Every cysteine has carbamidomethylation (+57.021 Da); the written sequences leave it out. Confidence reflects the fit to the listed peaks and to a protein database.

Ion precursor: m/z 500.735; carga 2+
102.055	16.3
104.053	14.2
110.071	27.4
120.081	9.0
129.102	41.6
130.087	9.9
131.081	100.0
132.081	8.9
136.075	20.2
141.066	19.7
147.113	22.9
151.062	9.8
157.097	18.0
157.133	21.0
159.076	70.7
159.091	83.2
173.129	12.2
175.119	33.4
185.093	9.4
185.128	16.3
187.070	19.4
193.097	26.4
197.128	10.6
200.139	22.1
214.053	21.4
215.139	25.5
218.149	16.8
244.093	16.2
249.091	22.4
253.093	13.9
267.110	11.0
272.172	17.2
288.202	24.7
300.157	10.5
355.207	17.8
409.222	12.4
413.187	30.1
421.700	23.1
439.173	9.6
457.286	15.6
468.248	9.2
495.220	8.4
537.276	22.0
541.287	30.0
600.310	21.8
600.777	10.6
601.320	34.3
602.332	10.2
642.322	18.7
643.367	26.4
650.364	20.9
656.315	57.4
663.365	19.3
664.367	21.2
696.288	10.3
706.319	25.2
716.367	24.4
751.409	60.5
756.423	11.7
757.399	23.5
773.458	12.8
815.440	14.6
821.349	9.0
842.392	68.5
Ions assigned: 131.081 a2+, 159.091 Imm-W, 159.076 b2+, 842.392 y6+, 656.315 y5+, 129.102 y1-H2O+, 413.187 y6-NH3++, 541.287 y4+, 110.071 Imm-H, 421.700 y6++, 147.113 y1+, 200.139 y2-H2O+, 141.066 b2-H2O+, 355.207 y3+, 218.149 y2+, 130.087 y1-NH3+, 439.173 int. DWH
Likeliest peptide: SAWDWHAK (confident)
Modified residues: none
Elemental formula: C47H61N13O12
Calculated monoisotopic mass: 999.4563 Da
Intensity explained: 43%
Backbone bonds with an ion: 6 of 7
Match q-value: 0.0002

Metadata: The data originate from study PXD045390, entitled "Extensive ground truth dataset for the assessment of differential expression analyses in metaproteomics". The digesting enzyme was trypsin. How were the spectra acquired? On Orbitrap Exploris 480, using HCD.